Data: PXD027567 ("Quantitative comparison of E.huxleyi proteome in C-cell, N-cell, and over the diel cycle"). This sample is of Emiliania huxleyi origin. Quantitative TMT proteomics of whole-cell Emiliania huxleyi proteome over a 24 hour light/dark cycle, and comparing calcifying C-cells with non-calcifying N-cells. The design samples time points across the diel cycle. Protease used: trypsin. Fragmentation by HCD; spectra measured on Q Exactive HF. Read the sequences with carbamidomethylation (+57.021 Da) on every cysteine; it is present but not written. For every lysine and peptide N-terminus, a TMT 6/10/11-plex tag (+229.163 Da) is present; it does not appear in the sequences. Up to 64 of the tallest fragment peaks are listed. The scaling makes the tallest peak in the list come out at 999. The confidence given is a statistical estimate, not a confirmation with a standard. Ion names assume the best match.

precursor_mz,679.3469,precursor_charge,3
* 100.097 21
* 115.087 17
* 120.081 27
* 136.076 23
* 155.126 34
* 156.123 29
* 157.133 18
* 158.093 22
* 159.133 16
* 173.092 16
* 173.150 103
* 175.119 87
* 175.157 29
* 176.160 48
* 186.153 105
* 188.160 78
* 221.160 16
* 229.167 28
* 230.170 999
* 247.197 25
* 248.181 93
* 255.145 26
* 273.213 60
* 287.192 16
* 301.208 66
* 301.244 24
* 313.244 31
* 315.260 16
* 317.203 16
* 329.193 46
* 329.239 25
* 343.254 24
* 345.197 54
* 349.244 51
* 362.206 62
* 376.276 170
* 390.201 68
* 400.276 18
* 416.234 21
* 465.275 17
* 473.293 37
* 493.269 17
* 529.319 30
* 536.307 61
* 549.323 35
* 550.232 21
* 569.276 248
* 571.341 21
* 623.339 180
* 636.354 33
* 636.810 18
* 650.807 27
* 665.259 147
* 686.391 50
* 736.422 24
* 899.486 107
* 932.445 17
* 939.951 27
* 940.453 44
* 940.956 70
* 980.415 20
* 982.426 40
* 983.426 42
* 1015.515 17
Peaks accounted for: y1 (376.276) | y2 (536.307) | y3 (623.339) | y4 (736.422) | y5 (899.486) | y7 2+ (686.391) | b1 (390.201) | b2 (550.232) | b3 (665.259) | b5 2+ (569.276) | b6 2+ (650.807) | a1 (362.206) | KDY internal (636.354) | imm(Y) (136.076) | intact tag (230.170)
Assignment: CCDKDYISCK
Est. probability: 0.99
Modifications: only the fixed ones
Calculated monoisotopic mass: 2035.0145 Da
Mass error: +2.1 ppm
Bond coverage: 8 of 9
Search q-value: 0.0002
Protein: Leucine-rich repeat-containing N-terminal plant-type domain-containing protein (EMIHUDRAFT_465079, R1DA53)
Protein positions: 64-73
Species: Emiliania huxleyi